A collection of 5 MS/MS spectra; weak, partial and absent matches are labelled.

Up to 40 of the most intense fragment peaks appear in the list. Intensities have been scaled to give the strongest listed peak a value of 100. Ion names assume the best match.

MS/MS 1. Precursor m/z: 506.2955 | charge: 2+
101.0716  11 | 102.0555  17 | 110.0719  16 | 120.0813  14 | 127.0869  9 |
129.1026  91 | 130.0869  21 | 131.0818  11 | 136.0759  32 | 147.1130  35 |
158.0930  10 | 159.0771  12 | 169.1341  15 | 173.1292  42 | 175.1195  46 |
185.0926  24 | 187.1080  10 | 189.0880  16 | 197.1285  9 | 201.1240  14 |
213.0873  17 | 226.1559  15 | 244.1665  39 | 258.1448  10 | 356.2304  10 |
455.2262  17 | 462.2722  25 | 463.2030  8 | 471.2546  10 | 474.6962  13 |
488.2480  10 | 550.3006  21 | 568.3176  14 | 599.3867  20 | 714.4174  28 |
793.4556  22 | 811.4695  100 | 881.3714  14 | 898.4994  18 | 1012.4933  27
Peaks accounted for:
147.1130 → y(1)+ +K
244.1665 → y(2)+ +P
599.3867 → y(6)+
714.4174 → y(7)+ +D
811.4695 → y(8)+ +P
898.4994 → y(9)+ +S
201.1240 → b(2)+ +LS
129.1026 → y(1)-H2O+
130.0869 → y(1)-NH3+
226.1559 → y(2)-H2O+
793.4556 → y(8)-H2O+
173.1292 → a(2)+
356.2304 → int(GGKI)
455.2262 → int(PDGGK)
Peptide call: LSPDGGKIPK (prob. 98%)

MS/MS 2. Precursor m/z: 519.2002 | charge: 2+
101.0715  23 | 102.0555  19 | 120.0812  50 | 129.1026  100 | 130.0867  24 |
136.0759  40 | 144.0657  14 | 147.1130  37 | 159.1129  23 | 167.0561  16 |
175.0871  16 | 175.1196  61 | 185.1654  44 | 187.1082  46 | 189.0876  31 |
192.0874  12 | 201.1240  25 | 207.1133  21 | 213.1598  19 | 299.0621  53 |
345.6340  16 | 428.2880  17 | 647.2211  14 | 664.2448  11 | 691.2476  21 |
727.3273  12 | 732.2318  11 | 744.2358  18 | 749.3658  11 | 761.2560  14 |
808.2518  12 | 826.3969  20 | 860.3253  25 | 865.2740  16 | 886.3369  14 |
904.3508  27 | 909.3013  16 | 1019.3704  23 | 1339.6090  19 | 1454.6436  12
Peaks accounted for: none made
Peptide call: no confident match

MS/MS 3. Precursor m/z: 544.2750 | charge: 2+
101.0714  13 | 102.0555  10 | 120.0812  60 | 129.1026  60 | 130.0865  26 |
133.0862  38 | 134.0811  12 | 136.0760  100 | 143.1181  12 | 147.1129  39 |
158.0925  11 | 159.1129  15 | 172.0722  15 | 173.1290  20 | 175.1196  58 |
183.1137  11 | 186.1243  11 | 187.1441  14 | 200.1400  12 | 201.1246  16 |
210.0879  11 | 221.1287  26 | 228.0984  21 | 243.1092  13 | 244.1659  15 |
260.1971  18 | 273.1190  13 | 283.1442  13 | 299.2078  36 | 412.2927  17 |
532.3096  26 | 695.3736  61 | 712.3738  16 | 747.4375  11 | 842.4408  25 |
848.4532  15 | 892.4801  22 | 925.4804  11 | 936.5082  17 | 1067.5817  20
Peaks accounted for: none made
Peptide call: no reliable match

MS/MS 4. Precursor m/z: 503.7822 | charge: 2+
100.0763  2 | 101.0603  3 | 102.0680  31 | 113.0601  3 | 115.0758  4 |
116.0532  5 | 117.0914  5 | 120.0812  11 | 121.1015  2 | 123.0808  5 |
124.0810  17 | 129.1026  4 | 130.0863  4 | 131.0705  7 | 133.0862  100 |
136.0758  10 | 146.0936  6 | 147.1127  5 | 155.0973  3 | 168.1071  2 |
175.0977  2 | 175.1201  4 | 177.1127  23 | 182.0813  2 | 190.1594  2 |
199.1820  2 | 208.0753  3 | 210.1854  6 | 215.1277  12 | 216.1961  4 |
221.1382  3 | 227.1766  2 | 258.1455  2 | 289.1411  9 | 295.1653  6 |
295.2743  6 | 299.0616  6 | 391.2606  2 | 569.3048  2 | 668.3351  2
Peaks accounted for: none made
Peptide call: unknown

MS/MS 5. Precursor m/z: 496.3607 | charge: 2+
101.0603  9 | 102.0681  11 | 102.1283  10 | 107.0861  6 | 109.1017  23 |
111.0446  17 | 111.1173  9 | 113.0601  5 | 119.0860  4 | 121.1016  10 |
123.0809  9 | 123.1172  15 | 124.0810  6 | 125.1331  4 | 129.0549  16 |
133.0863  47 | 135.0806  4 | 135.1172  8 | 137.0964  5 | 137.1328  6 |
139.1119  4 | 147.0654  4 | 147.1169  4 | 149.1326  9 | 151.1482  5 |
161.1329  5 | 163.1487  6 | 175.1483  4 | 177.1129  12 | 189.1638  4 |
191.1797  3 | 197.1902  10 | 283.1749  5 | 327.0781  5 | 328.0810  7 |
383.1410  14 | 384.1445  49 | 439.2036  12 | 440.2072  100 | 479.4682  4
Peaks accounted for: none made
Peptide call: unidentified

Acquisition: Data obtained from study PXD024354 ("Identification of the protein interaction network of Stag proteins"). Source species: Homo sapiens. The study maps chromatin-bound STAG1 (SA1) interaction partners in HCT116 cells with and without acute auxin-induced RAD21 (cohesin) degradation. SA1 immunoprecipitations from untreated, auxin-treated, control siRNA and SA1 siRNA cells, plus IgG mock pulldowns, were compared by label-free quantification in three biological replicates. Proteins were subjected to digestion with trypsin. The spectra were recorded on Q Exactive. Fragments with a clear isotope pattern were recalculated as singly charged ions.